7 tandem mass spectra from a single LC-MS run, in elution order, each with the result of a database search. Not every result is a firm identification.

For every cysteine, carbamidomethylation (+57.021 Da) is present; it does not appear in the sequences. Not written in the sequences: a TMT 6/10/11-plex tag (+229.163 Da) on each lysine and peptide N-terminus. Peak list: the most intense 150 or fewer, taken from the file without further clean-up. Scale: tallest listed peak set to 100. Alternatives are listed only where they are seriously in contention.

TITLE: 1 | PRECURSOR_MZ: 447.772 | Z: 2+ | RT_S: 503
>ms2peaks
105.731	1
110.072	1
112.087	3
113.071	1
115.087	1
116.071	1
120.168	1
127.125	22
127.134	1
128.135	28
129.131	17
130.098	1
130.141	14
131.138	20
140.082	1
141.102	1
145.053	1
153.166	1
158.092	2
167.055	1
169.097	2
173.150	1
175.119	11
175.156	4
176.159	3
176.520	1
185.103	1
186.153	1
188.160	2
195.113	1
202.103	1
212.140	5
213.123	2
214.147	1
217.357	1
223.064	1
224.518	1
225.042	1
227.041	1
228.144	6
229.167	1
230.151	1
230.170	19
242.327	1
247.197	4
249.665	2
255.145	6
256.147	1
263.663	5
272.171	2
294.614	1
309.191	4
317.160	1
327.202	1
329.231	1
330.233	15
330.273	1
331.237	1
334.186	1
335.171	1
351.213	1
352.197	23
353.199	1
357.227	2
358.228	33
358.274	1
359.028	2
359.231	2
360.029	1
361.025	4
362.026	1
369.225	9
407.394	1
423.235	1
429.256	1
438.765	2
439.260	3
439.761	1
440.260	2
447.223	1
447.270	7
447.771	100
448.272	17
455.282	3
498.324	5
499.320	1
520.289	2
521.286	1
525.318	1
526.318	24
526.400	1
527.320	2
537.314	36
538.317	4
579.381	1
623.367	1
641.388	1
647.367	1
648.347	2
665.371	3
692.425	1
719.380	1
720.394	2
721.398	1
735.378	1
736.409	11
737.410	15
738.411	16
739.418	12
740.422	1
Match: AGPAPPR
Conf.: 45%
Lower-ranked matches: nothing close
Fragment ions: 175.119 [y1+] | 272.171 [y2+] | 369.225 [y3+] | 537.314 [y5+] | 358.228 [b2+] | 455.282 [b3+] | 526.318 [b4+] | 623.367 [b5+] | 158.092 [y1-NH3+] | 255.145 [y2-NH3+] | 351.213 [y3-H2O+] | 352.197 [y3-NH3+] | 423.235 [y4-NH3+] | 520.289 [y5-NH3+] | 330.233 [a2+] | 498.324 [a4+] | 438.765 [precursor-H2O++] | 439.260 [precursor-NH3++] | 447.771 [precursor++] | 141.102 [internal PA-CO] | 169.097 [internal PA] | 195.113 [internal PP] | 112.087 [imm(R-NH3)] | 230.170 [cleaved tag] | 127.125 [reporter ion] | 127.134 [reporter ion] | 128.135 [reporter ion] | 129.131 [reporter ion] | 130.141 [reporter ion] | 131.138 [reporter ion] | 256.147 [y2-NH3+ M+1] | 331.237 [a2+ M+1] | 353.199 [y3-NH3+ M+1] | 359.231 [b2+ M+1] | 439.761 [precursor-NH3++ M+1] | 448.272 [precursor++ M+1] | 527.320 [b4+ M+1] | 538.317 [y5+ M+1]

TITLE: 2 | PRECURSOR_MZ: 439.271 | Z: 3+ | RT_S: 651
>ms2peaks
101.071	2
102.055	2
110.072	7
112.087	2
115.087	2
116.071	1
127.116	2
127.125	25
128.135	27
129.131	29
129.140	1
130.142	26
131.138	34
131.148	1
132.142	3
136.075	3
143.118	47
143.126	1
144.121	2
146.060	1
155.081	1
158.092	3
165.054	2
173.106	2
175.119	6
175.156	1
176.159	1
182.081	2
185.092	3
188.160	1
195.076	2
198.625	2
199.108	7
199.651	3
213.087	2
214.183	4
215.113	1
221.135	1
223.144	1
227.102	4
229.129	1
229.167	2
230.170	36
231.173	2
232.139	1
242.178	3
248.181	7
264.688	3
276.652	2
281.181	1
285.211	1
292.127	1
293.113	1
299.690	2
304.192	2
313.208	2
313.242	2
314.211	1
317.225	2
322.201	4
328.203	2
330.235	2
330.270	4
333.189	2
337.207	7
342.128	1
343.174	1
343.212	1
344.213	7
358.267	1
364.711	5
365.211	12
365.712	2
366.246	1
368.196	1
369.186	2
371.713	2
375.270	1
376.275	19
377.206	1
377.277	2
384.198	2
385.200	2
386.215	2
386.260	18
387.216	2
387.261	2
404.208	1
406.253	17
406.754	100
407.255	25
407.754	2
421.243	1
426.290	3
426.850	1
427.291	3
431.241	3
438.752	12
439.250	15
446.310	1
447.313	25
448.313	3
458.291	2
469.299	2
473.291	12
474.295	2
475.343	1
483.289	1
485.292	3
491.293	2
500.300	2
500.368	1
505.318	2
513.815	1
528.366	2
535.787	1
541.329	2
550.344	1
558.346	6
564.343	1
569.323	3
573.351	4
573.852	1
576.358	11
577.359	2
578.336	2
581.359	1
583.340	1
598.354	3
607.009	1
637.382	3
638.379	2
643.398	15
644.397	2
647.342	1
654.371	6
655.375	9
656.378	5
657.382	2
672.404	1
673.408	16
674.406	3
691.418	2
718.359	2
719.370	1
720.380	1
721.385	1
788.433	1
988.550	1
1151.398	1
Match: VNSLPAEK
Conf.: 60%
Lower-ranked matches: nothing close
Fragment ions: 376.275 [y1+] | 505.318 [y2+] | 576.358 [y3+] | 673.408 [y4+] | 337.207 [y4++] | 643.398 [b4+] | 358.267 [y1-H2O+] | 558.346 [y3-H2O+] | 328.203 [y4-H2O++] | 102.055 [imm(E)] | 230.170 [cleaved tag] | 127.125 [reporter ion] | 128.135 [reporter ion] | 129.131 [reporter ion] | 129.140 [reporter ion] | 130.142 [reporter ion] | 131.138 [reporter ion] | 131.148 [reporter ion] | 132.142 [reporter ion M+1] | 231.173 [cleaved tag M+1] | 377.277 [y1+ M+1] | 577.359 [y3+ M+1] | 644.397 [b4+ M+1] | 674.406 [y4+ M+1]

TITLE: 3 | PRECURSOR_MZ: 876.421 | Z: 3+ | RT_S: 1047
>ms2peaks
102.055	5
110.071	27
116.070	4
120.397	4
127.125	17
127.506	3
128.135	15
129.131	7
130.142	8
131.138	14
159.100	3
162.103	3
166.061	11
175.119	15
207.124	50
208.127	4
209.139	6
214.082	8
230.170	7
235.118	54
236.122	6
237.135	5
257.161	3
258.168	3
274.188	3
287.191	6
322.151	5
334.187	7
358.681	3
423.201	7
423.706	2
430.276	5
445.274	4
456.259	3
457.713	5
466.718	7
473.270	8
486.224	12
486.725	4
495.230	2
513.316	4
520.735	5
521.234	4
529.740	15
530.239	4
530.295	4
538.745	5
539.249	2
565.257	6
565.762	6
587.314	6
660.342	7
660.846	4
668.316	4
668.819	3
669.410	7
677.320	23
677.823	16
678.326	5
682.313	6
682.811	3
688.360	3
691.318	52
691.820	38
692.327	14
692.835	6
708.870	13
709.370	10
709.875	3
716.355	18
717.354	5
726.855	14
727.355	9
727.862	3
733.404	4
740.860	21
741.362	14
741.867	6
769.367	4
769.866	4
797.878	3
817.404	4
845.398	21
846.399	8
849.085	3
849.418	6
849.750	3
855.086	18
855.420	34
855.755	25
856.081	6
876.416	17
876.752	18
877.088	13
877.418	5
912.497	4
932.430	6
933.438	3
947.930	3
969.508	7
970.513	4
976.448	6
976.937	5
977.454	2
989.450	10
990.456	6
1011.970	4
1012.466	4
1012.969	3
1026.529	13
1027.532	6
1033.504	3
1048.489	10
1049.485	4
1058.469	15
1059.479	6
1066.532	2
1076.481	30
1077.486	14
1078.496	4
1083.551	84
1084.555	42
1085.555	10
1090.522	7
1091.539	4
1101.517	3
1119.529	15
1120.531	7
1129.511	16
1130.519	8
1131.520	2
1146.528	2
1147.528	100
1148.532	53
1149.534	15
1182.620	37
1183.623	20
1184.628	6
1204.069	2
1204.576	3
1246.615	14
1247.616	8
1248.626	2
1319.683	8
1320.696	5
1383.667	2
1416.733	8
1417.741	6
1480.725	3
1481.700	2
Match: unassigned

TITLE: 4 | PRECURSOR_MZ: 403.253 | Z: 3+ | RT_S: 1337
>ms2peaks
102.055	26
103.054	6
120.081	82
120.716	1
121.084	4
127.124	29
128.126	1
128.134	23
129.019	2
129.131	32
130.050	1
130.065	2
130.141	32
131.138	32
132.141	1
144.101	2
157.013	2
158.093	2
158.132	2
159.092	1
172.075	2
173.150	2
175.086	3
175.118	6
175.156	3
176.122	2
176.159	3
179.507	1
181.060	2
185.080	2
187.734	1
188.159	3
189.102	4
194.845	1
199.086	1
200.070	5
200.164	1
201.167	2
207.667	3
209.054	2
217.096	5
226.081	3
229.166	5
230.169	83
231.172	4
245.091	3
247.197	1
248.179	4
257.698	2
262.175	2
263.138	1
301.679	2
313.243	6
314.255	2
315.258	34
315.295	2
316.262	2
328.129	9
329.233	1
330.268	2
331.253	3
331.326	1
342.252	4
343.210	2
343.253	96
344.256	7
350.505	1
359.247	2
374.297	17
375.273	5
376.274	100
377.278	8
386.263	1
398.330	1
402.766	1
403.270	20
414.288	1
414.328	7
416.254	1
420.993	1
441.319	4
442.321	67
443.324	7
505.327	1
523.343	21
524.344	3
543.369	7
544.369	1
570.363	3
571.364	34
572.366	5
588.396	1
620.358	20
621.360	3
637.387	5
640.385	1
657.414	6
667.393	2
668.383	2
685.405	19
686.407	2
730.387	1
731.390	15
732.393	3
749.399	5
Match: unassigned

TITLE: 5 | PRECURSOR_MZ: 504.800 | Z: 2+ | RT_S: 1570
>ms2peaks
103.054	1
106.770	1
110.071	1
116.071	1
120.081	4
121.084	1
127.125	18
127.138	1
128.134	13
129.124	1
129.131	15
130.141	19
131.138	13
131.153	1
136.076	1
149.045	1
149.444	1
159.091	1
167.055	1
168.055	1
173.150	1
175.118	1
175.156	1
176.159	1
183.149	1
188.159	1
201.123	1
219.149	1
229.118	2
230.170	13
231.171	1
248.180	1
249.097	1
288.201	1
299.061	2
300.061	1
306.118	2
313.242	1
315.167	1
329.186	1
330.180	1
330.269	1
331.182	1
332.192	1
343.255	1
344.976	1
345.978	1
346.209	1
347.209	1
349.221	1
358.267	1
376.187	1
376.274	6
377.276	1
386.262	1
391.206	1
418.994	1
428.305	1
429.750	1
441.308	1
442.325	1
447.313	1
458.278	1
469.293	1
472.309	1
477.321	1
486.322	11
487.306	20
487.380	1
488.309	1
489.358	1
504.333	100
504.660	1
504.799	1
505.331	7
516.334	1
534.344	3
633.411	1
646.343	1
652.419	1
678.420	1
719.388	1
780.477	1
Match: no peptide assigned

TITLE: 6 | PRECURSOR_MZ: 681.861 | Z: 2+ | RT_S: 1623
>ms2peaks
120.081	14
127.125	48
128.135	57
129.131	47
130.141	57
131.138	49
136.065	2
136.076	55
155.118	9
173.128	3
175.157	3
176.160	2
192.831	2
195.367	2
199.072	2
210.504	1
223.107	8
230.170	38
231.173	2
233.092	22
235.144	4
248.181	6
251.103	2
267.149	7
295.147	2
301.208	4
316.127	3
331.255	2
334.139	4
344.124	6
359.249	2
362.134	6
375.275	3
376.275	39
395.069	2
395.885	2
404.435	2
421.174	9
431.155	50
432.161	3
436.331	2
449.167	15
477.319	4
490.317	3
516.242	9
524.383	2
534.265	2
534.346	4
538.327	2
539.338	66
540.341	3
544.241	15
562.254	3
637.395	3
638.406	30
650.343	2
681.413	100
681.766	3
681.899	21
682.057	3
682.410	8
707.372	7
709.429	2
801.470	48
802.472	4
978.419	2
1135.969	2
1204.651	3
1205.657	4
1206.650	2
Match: unidentified

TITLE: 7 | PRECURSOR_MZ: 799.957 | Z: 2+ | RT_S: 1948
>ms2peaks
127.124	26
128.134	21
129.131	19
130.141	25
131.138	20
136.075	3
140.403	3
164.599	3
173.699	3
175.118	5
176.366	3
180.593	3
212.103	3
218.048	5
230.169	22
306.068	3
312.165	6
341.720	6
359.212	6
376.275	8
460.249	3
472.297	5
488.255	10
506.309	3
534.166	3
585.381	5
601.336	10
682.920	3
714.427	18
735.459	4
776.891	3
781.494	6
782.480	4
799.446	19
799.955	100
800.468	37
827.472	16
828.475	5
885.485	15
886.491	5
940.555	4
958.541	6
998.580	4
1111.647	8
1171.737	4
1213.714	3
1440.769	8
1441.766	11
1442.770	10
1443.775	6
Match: EELLPFLAAGPGR
Conf.: 85%
Lower-ranked matches: nothing close
Intensity explained: 63%
Cleavages seen: 7 of 12
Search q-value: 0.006
Species: Gallus gallus
Fragment ions: 175.118 [y1+] | 885.485 [y9+] | 998.580 [y10+] | 1111.647 [y11+] | 359.212 [b1+] | 488.255 [b2+] | 601.336 [b3+] | 714.427 [b4+] | 958.541 [b6+] | 1213.714 [b9+] | 312.165 [y3-NH3+] | 799.955 [precursor++] | 212.103 [internal GPG] | 230.169 [cleaved tag] | 127.124 [reporter ion] | 128.134 [reporter ion] | 129.131 [reporter ion] | 130.141 [reporter ion] | 131.138 [reporter ion] | 886.491 [y9+ M+1]

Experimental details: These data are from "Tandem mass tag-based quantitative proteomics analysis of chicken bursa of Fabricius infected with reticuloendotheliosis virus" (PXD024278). Sample origin: Gallus gallus. Conditions of this sample: strain: specific-pathogen-free chicken; material: bursa of Fabricius; fraction: 5. Digestion of the proteins employed trypsin. Run on Q Exactive Plus, fragmented with HCD.